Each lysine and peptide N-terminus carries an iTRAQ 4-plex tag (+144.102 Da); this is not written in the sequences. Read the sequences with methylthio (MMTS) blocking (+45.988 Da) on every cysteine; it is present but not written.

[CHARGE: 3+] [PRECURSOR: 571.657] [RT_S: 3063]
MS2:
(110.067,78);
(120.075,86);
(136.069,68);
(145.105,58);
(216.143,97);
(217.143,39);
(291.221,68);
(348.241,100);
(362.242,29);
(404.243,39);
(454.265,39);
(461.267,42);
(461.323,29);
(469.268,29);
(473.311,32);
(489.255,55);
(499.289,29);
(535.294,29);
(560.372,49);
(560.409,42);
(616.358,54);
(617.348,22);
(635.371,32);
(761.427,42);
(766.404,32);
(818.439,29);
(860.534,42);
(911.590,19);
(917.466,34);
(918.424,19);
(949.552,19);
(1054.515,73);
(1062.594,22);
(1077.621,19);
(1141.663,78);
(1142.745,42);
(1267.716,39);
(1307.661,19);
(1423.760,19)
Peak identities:
216.143 → b1
291.221 → y1
348.241 → y2
461.267 → a3
461.323 → y3
489.255 → b3
917.466 → b7
1054.515 → b8
Suggested sequence: ASWLEGEHVVLGK (99%)
Mods: only the fixed ones
Molecular formula: C73[13C]6H125N19[15N]2O21
Calculated monoisotopic mass: 1711.9501 Da
Backbone bonds with an ion: 7 of 12

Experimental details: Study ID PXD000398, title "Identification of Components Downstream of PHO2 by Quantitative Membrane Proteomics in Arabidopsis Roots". The sample originates from Arabidopsis thaliana. Conditions of this sample: material: root; fraction: SCX fraction 48. Protease used: trypsin. Instrument for these spectra: TripleTOF 5600.